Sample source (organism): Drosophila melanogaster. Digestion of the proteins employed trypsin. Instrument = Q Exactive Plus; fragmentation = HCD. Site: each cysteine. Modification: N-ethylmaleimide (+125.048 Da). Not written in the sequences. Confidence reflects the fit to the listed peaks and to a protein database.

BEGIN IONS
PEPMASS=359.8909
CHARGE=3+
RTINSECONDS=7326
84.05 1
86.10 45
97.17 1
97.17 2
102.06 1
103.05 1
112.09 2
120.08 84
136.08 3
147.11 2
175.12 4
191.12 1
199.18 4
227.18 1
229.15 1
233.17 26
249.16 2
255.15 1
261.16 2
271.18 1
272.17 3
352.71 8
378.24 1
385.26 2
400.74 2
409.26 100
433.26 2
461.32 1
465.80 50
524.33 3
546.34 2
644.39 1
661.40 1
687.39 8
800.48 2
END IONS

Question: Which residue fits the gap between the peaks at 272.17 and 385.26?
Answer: The difference is 113.09, which corresponds to leucine or isoleucine (L/I), residue mass 113.08.

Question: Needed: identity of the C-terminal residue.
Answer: The residue is arginine (R).

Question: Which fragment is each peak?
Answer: 175.12 is y1; 272.17 is y2; 385.26 is y3; 271.18 is y4(2+); 352.71 is y5(2+); 409.26 is y6(2+); 465.80 is y7(2+); 261.16 is b2; 255.15 is y2-17; 524.33 is y4-17; 687.39 is y5-17; 800.48 is y6-17; 400.74 is y6-17(2+); 233.17 is a2; 199.18 is internal II-28; 227.18 is internal II; 433.26 is internal IYR; 546.34 is internal IIYR; 86.10 is imm L/I; 112.09 is imm R-17; 120.08 is imm F; 136.08 is imm Y

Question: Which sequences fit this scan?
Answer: {"FIIYRLPR": "99%"}

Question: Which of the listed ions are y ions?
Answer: y1, y2, y3, y4, y5, y6 and y7.

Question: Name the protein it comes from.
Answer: Protein purity of essence (poe, Q9VLT5), residues 90 to 97.

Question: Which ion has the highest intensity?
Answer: m/z 409.26, ion y6(2+), the last 6 residues (IYRLPR), charge 2+.